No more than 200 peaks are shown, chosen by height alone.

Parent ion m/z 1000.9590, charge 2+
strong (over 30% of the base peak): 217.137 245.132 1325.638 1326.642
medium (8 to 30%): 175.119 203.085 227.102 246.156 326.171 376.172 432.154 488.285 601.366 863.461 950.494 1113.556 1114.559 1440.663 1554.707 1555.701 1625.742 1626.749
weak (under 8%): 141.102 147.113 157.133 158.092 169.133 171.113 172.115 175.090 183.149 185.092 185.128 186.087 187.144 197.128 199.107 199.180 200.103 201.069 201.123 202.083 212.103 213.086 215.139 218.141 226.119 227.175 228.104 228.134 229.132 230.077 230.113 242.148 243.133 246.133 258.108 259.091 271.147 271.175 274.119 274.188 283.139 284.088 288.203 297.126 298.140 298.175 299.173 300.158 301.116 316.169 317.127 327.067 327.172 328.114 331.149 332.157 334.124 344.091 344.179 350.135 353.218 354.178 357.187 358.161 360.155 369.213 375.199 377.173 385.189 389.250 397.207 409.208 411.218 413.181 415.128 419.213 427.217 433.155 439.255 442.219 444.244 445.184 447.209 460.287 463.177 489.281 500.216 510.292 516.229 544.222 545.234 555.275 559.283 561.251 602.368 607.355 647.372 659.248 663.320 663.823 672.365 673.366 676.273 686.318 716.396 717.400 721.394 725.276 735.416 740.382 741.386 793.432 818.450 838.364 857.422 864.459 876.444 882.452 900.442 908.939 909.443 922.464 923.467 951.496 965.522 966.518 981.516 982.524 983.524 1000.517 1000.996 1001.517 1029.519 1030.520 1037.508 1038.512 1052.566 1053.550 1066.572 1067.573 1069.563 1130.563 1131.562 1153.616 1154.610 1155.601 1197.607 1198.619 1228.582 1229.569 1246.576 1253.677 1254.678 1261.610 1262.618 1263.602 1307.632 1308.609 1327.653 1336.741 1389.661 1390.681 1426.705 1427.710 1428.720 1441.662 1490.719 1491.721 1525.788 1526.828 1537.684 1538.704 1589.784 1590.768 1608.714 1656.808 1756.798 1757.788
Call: MLMANDPDYSFDILEAR 99%
Chemical formula: C87H133N21O29S2 | Calculated monoisotopic mass: 1999.9019 Da | Error: +0.7 ppm
Annotation: y1-NH3 = 158.092, internal MA-CO = 175.090, y1 = 175.119, internal DP-CO = 185.092, internal AN = 186.087, internal IL-CO = 199.180, internal ND-CO = 202.083, internal MA = 203.085, internal DP = 213.086, internal LE-CO = 215.139, a2 = 217.137, a2 M+1 = 218.141, internal IL = 227.175, y2-NH3 = 229.132, internal ND = 230.077, internal LE = 243.133, b2 = 245.132, b2 M+1 = 246.133, y2 = 246.156, internal AND = 301.116, internal LMA = 316.169, internal MAN = 317.127, internal DPD = 328.114, internal SFD = 350.135, y3-H2O = 357.187, b3-H2O = 358.161, y3 = 375.199, b3 = 376.172, b3 M+1 = 377.173, a4 = 419.213, internal MAND = 432.154, internal MAND M+1 = 433.155, b4 = 447.209, y4 = 488.285, b5-NH3 = 544.222, b5 = 561.251, y5 = 601.366, y5 M+1 = 602.368, b6-NH3 = 659.248, y11++ = 663.320, y11++ M+1 = 663.823, b6 = 676.273, y6 = 716.396, y6 M+1 = 717.400, internal PDYSFD = 725.276, y7 = 863.461, y7 M+1 = 864.459, y8 = 950.494, y8 M+1 = 951.496, y9 = 1113.556, y9 M+1 = 1114.559, y10 = 1228.582, y11-H2O = 1307.632, y11-NH3 = 1308.609, y11 = 1325.638, y11 M+1 = 1326.642, y11 M+2 = 1327.653, y12 = 1440.663, y12 M+1 = 1441.662, y13-NH3 = 1537.684, y13 = 1554.707, y13 M+1 = 1555.701, b14-H2O = 1608.714, y14 = 1625.742, y14 M+1 = 1626.749, y15 = 1756.798, y15 M+1 = 1757.788

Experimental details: The origin of the sample is Salmonella enterica subsp. enterica serovar Cerro. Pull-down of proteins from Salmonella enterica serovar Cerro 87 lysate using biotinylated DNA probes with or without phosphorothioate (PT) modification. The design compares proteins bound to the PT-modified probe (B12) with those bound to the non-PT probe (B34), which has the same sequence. The sample: strain: Cerro 87; material: cell lysate pull-down; medium: LB; treatment: PT-modified DNA probe B12 pull-down. Digest: trypsin. The spectra were recorded on Q Exactive.